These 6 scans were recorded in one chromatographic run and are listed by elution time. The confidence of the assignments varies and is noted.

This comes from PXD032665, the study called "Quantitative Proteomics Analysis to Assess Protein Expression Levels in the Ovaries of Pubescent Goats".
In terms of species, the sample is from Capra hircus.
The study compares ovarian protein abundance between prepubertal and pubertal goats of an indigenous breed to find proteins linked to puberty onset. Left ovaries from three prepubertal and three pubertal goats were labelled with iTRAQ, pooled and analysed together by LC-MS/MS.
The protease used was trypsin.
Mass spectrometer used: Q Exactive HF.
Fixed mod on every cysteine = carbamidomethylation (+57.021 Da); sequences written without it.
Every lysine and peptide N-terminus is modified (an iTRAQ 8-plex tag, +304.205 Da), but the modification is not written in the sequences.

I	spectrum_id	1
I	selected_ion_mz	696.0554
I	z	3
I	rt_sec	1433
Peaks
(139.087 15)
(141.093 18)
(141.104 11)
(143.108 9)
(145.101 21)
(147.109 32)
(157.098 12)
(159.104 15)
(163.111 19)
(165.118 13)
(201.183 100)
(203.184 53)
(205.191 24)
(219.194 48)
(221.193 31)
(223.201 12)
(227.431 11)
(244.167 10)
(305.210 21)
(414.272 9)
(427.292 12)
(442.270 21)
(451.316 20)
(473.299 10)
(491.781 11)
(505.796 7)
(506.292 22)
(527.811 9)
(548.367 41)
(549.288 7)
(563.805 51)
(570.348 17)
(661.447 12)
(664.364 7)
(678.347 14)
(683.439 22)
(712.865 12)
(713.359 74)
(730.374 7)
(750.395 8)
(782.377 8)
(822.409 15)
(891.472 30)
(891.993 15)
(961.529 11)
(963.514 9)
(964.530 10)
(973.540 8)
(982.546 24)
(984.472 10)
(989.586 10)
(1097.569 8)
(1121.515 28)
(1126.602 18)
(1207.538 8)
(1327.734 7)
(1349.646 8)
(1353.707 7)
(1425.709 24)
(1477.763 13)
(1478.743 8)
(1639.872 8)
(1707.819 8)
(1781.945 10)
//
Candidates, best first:
1. HKDDSPDLPK + a sodium ion in place of a proton (+21.982 Da) (site open) (confidence 0.90)
Measured neutral mass: 2085.144 Da
Interpreted peaks: 305.21 -> tag ion, 414.27 -> a1, 442.27 -> b1, 451.32 -> y1, 491.78 -> y6(2+), 548.37 -> y2, 549.29 -> y7(2+), 661.45 -> y3, 713.36 -> b7(2+), 964.53 -> y6-H2O, 982.55 -> y6, 989.59 -> b3, 1097.57 -> y7, 1425.71 -> b7

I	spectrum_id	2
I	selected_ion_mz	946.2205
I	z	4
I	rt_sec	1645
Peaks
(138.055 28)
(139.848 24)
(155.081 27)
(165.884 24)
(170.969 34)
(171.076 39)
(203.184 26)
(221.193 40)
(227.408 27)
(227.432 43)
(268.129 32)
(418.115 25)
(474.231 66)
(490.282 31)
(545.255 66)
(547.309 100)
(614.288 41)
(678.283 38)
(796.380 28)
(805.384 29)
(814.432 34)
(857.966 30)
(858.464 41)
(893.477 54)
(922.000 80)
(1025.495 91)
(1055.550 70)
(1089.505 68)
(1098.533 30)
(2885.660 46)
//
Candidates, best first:
1. GGAGP[+15.9949]PGPEGGKGAAGPP[+15.9949]GP[+15.9949]PGSAGTP[+15.9949]GLQGM[+15.9949]P[+15.9949]GER (confidence 0.10)
2. GGAGP[+15.9949]PGPEGGKGAAGP[+15.9949]PGPP[+15.9949]GSAGTP[+15.9949]GLQGM[+15.9949]P[+15.9949]GER (confidence 0.10)
3. GGAGPP[+15.9949]GPEGGKGAAGP[+15.9949]PGP[+15.9949]PGSAGTP[+15.9949]GLQGM[+15.9949]P[+15.9949]GER (confidence 0.10)
Measured neutral mass: 3780.853 Da
Interpreted peaks under the best match: 155.08 -> int PG, 171.08 -> int GP[+15.9949], 268.13 -> int GP[+15.9949]P, 474.23 -> y4, 490.28 -> b3, 545.26 -> y10(2+), 547.31 -> b4, 614.29 -> y6-CH4SO, 678.28 -> y6, 814.43 -> b7, 857.97 -> b14(2+), 858.46 -> b14(2+) 13C, 893.48 -> b15(2+), 922.00 -> b16(2+), 1025.50 -> y10-CH4SO, 1055.55 -> b19(2+), 1089.51 -> y10

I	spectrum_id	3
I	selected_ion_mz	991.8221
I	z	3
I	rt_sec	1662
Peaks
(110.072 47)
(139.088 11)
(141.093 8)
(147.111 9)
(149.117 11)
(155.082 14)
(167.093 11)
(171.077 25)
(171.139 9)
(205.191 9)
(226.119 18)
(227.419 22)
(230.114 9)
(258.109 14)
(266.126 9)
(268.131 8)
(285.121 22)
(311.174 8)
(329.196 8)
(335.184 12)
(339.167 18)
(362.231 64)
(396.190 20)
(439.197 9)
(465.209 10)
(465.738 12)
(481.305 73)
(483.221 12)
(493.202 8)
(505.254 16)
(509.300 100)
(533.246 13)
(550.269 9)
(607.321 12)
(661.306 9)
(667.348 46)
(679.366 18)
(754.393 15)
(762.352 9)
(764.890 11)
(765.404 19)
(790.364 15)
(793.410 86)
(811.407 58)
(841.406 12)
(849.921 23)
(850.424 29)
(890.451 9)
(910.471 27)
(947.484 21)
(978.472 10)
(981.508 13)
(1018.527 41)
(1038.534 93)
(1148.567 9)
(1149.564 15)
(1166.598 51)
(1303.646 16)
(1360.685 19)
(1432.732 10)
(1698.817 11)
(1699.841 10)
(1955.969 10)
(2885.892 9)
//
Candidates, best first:
1. GFP[+15.9949]GNPGAP[+15.9949]GSP[+15.9949]GPAGHQGAVGSP[+15.9949]GPAGPR (confidence 0.65)
Measured neutral mass: 2972.444 Da
Interpreted peaks: 110.07 -> imm. H, 155.08 -> int PG, 171.08 -> int P[+15.9949]G, 226.12 -> int PGA, 258.11 -> int P[+15.9949]GS, 266.13 -> int HQ, 268.13 -> int P[+15.9949]GP, 285.12 -> int P[+15.9949]GN, 329.20 -> y3, 339.17 -> int PGAP[+15.9949], 362.23 -> b1, 396.19 -> int PGAP[+15.9949]G, 481.31 -> a2, 483.22 -> int PGAP[+15.9949]GS, 509.30 -> b2, 533.25 -> int P[+15.9949]GPAGH, 667.35 -> y7, 679.37 -> b4, 754.39 -> y8, 764.89 -> y17(2+), 793.41 -> b5, 811.41 -> y9, 841.41 -> y19-NH3(2+), 849.92 -> y19(2+), 850.42 -> y19(2+) 13C, 890.45 -> b6, 910.47 -> y10, 947.48 -> b7, 978.47 -> y22(2+), 981.51 -> y11, 1018.53 -> b8, 1038.53 -> y12, 1148.57 -> y13-H2O, 1149.56 -> y13-NH3, 1166.60 -> y13, 1303.65 -> y14, 1360.69 -> y15, 1698.82 -> y19, 1955.97 -> y22

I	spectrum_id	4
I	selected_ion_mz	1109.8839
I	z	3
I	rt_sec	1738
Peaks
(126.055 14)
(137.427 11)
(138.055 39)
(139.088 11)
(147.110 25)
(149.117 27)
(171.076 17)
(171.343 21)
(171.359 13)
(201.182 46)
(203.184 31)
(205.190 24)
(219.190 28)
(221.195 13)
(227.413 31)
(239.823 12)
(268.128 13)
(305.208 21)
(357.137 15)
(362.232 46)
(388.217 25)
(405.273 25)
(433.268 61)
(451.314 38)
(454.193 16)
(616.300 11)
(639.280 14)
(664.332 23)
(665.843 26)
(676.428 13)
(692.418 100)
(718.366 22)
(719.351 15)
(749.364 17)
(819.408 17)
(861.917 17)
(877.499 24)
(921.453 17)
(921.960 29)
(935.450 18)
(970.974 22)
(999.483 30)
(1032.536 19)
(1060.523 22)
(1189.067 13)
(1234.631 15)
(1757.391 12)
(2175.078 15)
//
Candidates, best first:
1. GAP[+15.9949]GDRGEP[+15.9949]GPP[+15.9949]GPAGFAGPP[+15.9949]GADGQP[+15.9949]GAK (confidence 0.35)
Measured neutral mass: 3326.630 Da
Interpreted peaks: 171.08 -> int P[+15.9949]G, 268.13 -> int P[+15.9949]GP, 357.14 -> int AP[+15.9949]GD, 362.23 -> b1, 405.27 -> a2, 433.27 -> b2, 451.31 -> y1, 454.19 -> int PP[+15.9949]GAD, 664.33 -> b11(2+), 665.84 -> y11(2+), 692.42 -> y4, 718.37 -> b5, 749.36 -> b13(2+), 861.92 -> b16(2+), 877.50 -> y6, 935.45 -> b17(2+), 970.97 -> b18(2+), 999.48 -> b19(2+), 1032.54 -> a8, 1060.52 -> b8

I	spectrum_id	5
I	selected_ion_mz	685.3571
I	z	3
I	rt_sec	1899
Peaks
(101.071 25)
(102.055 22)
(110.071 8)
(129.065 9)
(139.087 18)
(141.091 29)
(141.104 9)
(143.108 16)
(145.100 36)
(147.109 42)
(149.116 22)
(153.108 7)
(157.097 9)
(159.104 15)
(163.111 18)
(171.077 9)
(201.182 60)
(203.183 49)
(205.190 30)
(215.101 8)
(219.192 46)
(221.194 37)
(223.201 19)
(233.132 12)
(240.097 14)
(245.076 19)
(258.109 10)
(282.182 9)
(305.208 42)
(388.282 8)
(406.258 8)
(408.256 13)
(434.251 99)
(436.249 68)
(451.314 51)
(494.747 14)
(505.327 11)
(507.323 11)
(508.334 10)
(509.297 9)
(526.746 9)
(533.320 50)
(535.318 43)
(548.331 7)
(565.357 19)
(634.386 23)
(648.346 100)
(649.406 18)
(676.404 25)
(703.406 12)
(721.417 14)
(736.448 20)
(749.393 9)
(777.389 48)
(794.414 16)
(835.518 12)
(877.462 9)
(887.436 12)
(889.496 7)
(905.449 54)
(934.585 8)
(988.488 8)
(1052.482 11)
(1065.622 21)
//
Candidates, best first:
1. EVDEQM[+15.9949]LN[-17.0265]VQNK (confidence 0.40)
2. EVDEQM[+15.9949]LNVQ[-17.0265]NK (confidence 0.35)
Measured neutral mass: 2053.049 Da
Interpreted peaks under the best match: 101.07 -> imm. Q, 102.06 -> imm. E, 305.21 -> tag ion, 406.26 -> a1, 434.25 -> b1, 451.31 -> y1, 505.33 -> a2, 533.32 -> b2, 548.33 -> y2-NH3, 565.36 -> y2, 648.35 -> b3, 749.39 -> a4, 777.39 -> b4, 887.44 -> b5-H2O, 889.50 -> y5, 905.45 -> b5, 988.49 -> b6-CH4SO, 1052.48 -> b6

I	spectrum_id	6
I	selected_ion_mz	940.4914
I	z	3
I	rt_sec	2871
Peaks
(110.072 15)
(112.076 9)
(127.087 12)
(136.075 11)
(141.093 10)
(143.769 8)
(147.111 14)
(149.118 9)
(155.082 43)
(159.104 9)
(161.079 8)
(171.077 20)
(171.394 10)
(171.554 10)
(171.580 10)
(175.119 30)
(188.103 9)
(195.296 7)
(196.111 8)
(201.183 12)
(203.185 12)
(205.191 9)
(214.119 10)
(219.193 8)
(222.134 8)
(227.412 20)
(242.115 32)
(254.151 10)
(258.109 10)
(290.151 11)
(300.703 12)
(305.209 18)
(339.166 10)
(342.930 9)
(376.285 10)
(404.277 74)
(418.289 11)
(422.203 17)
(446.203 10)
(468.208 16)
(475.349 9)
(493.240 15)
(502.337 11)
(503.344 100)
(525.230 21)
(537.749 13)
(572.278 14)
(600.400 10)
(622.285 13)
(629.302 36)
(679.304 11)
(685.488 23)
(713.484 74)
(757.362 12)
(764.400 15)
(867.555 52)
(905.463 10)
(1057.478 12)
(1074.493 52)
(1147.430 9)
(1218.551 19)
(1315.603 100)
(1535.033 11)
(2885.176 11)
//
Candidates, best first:
1. VVPLPGPP[+15.9949]GAEGLPGSP[+15.9949]GFQGPQGDR (confidence 0.70)
Measured neutral mass: 2818.452 Da
Interpreted peaks: 127.09 -> int PG-CO, 155.08 -> int PG, 171.08 -> int P[+15.9949]G, 175.12 -> y1, 242.12 -> int P[+15.9949]GA, 258.11 -> int GAE, 290.15 -> y2, 305.21 -> tag ion, 339.17 -> int PP[+15.9949]GA, 376.29 -> a1, 404.28 -> b1, 422.20 -> int PGPP[+15.9949]G, 446.20 -> int P[+15.9949]GFQ, 468.21 -> int PP[+15.9949]GAE, 475.35 -> a2, 493.24 -> int PGPP[+15.9949]GA, 503.34 -> b2, 525.23 -> int PP[+15.9949]GAEG, 537.75 -> y10(2+), 572.28 -> y5, 600.40 -> b3, 629.30 -> y6, 685.49 -> a4, 713.48 -> b4, 757.36 -> y7, 867.56 -> b6, 1057.48 -> y10-NH3, 1074.49 -> y10, 1218.55 -> y12, 1315.60 -> y13